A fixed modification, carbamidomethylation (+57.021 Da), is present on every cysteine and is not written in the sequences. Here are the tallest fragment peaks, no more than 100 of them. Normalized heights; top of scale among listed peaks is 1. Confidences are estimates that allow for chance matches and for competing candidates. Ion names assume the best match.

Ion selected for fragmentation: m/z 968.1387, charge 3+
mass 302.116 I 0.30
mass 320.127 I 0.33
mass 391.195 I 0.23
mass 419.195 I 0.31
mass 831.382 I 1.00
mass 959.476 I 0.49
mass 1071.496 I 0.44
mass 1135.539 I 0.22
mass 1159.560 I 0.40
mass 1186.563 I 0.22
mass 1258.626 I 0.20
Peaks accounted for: b3-H2O = 302.12, b3 = 320.13, y3 = 391.20, b4 = 419.20, y7 = 831.38, y8 = 959.48, y19++ = 1071.50, y20++ = 1135.54, y10 = 1159.56, y11 = 1258.63
Matches:
* TSMVITKPEGQEQSQVAEKPVEDESR (0.90)
Elemental formula: C120H200N34O47S
Theoretical neutral mass: 2901.4026 Da
Source protein: Inter-alpha-trypsin inhibitor heavy chain H4 (ITIH4, Q3T052)
Protein positions: 590-615
Protein's organism: Bos taurus
Observed mass: 2901.394 Da

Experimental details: The sample comes from Bos taurus. Recorded for this sample: strain: TBL20 (BL20 infected with Theileria annulata Hissar); material: extracellular vesicles from culture supernatant; treatment: Theileria annulata infection; time: 12 hours conditioning; medium: RPMI with 20% EV-depleted fetal calf serum; extract: ultracentrifugation EV pellet, tryptic digest. The proteins underwent trypsin digestion. Analysis was carried out on Q Exactive.